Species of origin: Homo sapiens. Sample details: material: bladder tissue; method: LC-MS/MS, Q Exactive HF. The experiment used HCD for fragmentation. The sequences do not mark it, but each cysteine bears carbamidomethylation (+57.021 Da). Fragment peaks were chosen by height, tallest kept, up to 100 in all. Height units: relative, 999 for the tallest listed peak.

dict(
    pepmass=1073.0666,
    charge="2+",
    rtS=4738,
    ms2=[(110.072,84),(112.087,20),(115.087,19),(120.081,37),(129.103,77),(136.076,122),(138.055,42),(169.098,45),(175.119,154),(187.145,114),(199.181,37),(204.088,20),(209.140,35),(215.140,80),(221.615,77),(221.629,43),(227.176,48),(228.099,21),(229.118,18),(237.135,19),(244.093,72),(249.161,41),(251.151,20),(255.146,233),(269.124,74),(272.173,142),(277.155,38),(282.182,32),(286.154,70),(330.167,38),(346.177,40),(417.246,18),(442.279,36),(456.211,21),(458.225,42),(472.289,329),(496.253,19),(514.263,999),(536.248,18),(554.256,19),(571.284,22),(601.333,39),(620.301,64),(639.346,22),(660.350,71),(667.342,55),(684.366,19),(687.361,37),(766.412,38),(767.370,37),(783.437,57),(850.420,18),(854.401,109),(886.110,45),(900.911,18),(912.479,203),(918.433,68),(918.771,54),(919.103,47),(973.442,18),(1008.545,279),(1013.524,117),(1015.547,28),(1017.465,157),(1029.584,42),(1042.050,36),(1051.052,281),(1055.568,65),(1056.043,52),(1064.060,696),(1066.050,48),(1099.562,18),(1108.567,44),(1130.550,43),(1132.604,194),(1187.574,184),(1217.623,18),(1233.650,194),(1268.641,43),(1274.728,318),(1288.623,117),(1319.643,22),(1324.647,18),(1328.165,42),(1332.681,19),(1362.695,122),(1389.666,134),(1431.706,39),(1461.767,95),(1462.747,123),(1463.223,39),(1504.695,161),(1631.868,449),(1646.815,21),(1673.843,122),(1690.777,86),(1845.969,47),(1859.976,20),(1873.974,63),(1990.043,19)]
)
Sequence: ERLDGLVETPTGYIESLPR
Confidence: 99%
Modified residues: none; Monoisotopic mass: 2144.1113 Da; Share of listed intensity explained: 58%; Bonds covered: 14 of 18; Taxon: Homo sapiens; Measured neutral mass: 2144.119 Da
Assignments:
175.119,y1
272.173,y2
472.289,y4
601.333,y5
1132.604,y10
1233.650,y11
1362.695,y12
1461.767,y13
1631.868,y15
1859.976,y17
1008.545,y18++
286.154,b2
514.263,b4
571.284,b5
684.366,b6
783.437,b7
912.479,b8
1013.524,b9
1268.641,b12
1431.706,b13
1673.843,b15
1873.974,b17
255.146,y2-NH3
269.124,b2-NH3
496.253,b4-H2O
554.256,b5-NH3
667.342,b6-NH3
766.412,b7-NH3
1845.969,a17
1064.060,precursor-H2O++
229.118,int LD
249.161,int YI-CO
277.155,int YI
330.167,int VET
112.087,immonium R-NH3
136.076,immonium Y